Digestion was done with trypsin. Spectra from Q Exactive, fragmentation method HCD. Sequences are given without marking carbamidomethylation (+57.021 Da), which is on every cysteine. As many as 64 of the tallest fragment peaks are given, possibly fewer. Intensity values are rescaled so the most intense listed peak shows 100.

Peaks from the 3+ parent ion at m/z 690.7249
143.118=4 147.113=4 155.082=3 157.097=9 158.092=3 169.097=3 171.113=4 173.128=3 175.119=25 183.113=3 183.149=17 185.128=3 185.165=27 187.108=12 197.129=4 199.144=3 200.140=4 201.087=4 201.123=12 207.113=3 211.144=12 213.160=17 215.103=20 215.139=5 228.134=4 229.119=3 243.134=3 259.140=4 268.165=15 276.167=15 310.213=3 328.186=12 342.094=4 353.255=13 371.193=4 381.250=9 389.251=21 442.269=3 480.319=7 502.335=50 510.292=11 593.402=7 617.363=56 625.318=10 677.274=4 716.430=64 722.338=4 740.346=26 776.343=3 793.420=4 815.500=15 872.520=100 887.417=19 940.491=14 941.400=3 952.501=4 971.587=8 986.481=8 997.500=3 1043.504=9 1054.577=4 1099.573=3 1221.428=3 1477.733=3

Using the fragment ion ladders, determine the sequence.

At charge 3+, a precursor m/z of 690.7249 gives a neutral mass of 2069.153 Da.

y ions in order from the C-terminus, measured from water plus a proton (19.018):
y1 175.119: +156.101 = R
y2 276.167: +101.048 = T
y3 389.251: +113.084 = L/I
y4 502.335: +113.084 = L/I
y5 617.363: +115.028 = D
y6 716.430: +99.067 = V
y7 815.500: +99.070 = V
y8 872.520: +57.020 = G
y9 971.587: +99.067 = V
Spacing between the final y ion and MH+: 1098.57 = a stretch that the mass alone does not identify

The b series is read from the N-terminus and starts from a proton (1.007):
b2 213.160: +212.153 = maybe L/I + V; order not shown
b3 310.213: +97.053 = P
b5 480.319: +170.106 = maybe A + V, or G + L/I; order not shown
b6 593.402: +113.083 = L/I
b? 952.501: +359.099 = a stretch that the mass alone does not identify
b? 1099.573: +147.072 = F

The steps fix (212.153 Da)P(170.106 Da)L(359.099 Da)FVGVVDLLTR, where a mass stands for residues that they leave open. Read L as L or I.

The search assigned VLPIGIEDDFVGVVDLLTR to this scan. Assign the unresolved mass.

212.153: VL, 212.152 by calculation
170.106: IG, 170.106 by calculation
359.099: EDD, 359.096 by calculation
The whole peptide comes to 2069.141 Da, against 2069.153 measured.

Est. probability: 99%
Interpreted peaks: 175.119: y1, 276.167: y2, 389.251: y3, 502.335: y4, 617.363: y5, 716.430: y6, 815.500: y7, 872.520: y8, 971.587: y9, 213.160: b2, 310.213: b3, 480.319: b5, 593.402: b6, 952.501: b9, 1099.573: b10, 158.092: y1-NH3, 259.140: y2-NH3, 185.165: a2, 143.118: internal IG-CO, 157.097: internal VG, 171.113: internal IG, 183.149: internal LP-CO, 187.108: internal VD-CO, 197.129: internal LT-H2O, 199.144: internal VV, 201.123: internal DL-CO, 211.144: internal LP, 215.103: internal VD, 215.139: internal LT, 229.119: internal DL, 243.134: internal IE, 268.165: internal PIG, 328.186: internal VDL, 371.193: internal GVVD, 381.250: internal LPIG, 510.292: internal PIGIE, 625.318: internal PIGIED